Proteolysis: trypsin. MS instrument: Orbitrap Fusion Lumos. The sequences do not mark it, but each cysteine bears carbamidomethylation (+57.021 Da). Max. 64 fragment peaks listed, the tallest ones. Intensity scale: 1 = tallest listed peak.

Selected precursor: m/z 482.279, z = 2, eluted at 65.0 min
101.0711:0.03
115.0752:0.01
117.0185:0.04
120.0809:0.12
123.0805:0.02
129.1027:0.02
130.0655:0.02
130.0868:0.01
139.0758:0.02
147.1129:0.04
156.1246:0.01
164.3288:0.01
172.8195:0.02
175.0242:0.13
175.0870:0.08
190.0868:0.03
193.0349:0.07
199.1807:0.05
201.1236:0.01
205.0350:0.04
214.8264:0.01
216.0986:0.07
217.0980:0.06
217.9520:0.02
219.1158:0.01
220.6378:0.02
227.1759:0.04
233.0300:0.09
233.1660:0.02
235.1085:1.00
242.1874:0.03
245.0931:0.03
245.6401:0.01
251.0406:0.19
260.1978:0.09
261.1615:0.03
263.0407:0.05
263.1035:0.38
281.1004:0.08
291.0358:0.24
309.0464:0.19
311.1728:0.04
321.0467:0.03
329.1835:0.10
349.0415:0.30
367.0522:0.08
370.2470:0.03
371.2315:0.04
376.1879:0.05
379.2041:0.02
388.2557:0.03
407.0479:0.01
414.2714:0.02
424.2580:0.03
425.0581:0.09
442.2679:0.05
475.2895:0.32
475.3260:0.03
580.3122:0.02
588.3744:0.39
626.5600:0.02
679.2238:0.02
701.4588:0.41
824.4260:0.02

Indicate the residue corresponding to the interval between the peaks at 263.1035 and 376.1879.
Observed 113.0844, residue mass 113.0841, matched to leucine or isoleucine (L/I).

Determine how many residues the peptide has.
A total of 8 residues.

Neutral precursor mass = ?
962.543 Da, obtained as 2 × (m/z − 1.00728).

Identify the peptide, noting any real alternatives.
DFLLSQLK
Assignment confidence: 99%

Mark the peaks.
147.1129  y1
260.1978  y2
388.2557  y3
475.2895  y4
588.3744  y5
701.4588  y6
263.1035  b2
376.1879  b3
129.1027  y1-H2O
130.0868  y1-NH3
242.1874  y2-H2O
370.2470  y3-H2O
371.2315  y3-NH3
245.0931  b2-H2O
235.1085  a2
199.1807  internal-LL-CO
201.1236  internal-LS
216.0986  internal-SQ
227.1759  internal-LL
233.1660  internal-FL-CO
261.1615  internal-FL
311.1728  internal-LSQ-H2O
329.1835  internal-LSQ
442.2679  internal-LLSQ
101.0711  imm(Q)
120.0809  imm(F)

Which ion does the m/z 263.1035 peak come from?
At m/z 263.1035: b2, corresponding to the first 2 residues (DF), charge 1+.

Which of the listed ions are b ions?
b2 and b3.

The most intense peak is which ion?
The annotation at m/z 235.1085 is a2, which stands for the first 2 residues (DF), charge 1+, minus CO.